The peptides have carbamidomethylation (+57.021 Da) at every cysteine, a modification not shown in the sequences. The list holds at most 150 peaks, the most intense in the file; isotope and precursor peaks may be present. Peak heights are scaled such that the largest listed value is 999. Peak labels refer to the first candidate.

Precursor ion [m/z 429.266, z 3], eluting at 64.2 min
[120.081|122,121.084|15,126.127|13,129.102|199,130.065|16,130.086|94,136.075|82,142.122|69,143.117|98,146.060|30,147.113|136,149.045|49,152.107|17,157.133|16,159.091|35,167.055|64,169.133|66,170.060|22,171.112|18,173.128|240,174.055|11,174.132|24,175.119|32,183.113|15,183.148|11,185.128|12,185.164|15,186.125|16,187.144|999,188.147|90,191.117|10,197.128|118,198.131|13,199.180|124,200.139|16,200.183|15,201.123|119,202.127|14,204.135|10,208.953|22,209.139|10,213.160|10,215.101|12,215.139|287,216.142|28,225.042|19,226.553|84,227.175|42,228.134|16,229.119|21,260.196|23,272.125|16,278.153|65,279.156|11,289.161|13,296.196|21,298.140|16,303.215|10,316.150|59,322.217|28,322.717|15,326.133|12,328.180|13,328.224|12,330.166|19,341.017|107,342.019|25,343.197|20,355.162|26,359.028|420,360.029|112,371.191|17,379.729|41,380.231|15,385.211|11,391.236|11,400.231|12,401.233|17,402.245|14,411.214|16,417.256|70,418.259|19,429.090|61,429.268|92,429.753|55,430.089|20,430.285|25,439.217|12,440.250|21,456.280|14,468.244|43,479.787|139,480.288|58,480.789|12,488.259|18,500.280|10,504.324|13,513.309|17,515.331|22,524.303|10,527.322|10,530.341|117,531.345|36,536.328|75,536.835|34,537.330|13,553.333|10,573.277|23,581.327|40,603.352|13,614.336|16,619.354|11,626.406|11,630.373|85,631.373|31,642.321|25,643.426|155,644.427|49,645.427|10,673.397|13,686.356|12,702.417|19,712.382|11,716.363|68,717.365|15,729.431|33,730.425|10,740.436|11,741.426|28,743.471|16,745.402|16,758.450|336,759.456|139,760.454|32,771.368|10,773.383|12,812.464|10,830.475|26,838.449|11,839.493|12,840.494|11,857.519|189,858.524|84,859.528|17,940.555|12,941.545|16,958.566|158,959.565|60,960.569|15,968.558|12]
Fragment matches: 129.102 y(1)-H2O+, 130.086 y(1)-NH3+, 147.113 y(1)+, 173.128 internal-TV-CO, 174.132 internal-TV-CO isotope, 183.113 internal-TV-H2O, 187.144 a(2)+, 188.147 a(2)+ isotope, 197.128 b(2)-H2O+, 198.131 b(2)-H2O+ isotope, 199.180 internal-LI-CO, 200.139 internal-LN-CO, 200.183 internal-LI-CO isotope, 201.123 internal-TV, 202.127 internal-TV isotope, 215.101 internal-VD, 215.139 b(2)+, 216.142 b(2)+ isotope, 227.175 internal-LI, 228.134 internal-LN, 229.119 internal-DL, 298.140 internal-TVD-H2O, 303.215 y(2)+, 316.150 internal-TVD, 322.217 y(5)++, 322.717 y(5)++ isotope, 328.224 b(3)+, 379.729 y(6)++, 380.231 y(6)++ isotope, 400.231 y(3)-NH3+, 417.256 y(3)+, 418.259 y(3)+ isotope, 429.268 precursor+++, 479.787 y(8)++, 480.288 y(8)++ isotope, 480.789 y(8)++ 2nd isotope, 513.309 y(4)-NH3+, 527.322 y(9)-H2O++, 530.341 y(4)+, 531.345 y(4)+ isotope, 536.328 y(9)++, 643.426 y(5)+, 644.427 y(5)+ isotope, 645.427 y(5)+ 2nd isotope, 740.436 y(6)-H2O+, 741.426 y(6)-NH3+, 758.450 y(6)+, 759.456 y(6)+ isotope, 760.454 y(6)+ 2nd isotope, 857.519 y(7)+, 858.524 y(7)+ isotope, 859.528 y(7)+ 2nd isotope, 940.555 y(8)-H2O+, 941.545 y(8)-NH3+, 958.566 y(8)+, 959.565 y(8)+ isotope, 960.569 y(8)+ 2nd isotope
Proposed peptide: TLITVDLLNRK, high, 99%
Theoretical neutral mass: 1284.7765 Da
Share of listed intensity explained: 62%
Backbone bonds with an ion: 9 of 10
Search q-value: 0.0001
Protein match: PpiC domain-containing protein (Ferpe_1476, H9UDF2)
Location: 106-116
Species: Fervidobacterium pennivorans

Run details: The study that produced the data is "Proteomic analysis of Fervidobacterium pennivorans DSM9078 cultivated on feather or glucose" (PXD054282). Source species: Fervidobacterium pennivorans DSM 9078. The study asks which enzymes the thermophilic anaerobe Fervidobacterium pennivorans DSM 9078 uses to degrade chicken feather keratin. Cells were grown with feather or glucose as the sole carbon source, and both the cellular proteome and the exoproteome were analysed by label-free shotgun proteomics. Recorded for this sample: strain: DSM 9078; genome: CP003260. Proteins were digested with trypsin. The measurements were made on Orbitrap Exploris 480.